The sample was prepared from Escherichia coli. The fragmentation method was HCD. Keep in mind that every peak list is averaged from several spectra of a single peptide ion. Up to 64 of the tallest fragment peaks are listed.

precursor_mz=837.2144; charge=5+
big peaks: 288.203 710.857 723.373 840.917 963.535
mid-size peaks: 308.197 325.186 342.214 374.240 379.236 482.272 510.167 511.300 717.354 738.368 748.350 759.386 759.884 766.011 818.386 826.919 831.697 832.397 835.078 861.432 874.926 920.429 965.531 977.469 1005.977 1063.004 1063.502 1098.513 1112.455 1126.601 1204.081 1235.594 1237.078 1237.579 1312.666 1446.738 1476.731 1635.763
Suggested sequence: KVNPYDKIDFEAPYPPLANGGFIC[Carbamidomethyl]YGEYPNIQHNLK
Reliability: 0.90
Could also be: none
Mods: carbamidomethylation on C24 | Formula: C194H281N47O55S | From protein: Anaerobic ribonucleoside-triphosphate reductase (nrdD, P28903) | Protein's organism: Escherichia coli | Order not shown by the fragments: K1-N3, P4-D6, K7-A12, P15-F22, G26-E27, P29-Q32, N34-K36
Matched peaks: PPL internal at 308.197, b3-NH3 at 325.186, b3 at 342.214, y3 at 374.240, PPLA internal at 379.236, y8²⁺ at 482.272, C[Carbamidomethyl]YGE internal at 510.167, y4 at 511.300, b12²⁺ at 710.857, b6 at 717.354, y12²⁺ at 738.368, b13²⁺ at 759.386, b13²⁺ 13C at 759.884, y13²⁺ at 818.386, b14-NH3²⁺ at 832.397, b14²⁺ at 840.917, y14²⁺ at 874.926, y8 at 963.535, y9 at 1126.601, y11 at 1312.666, y13 at 1635.763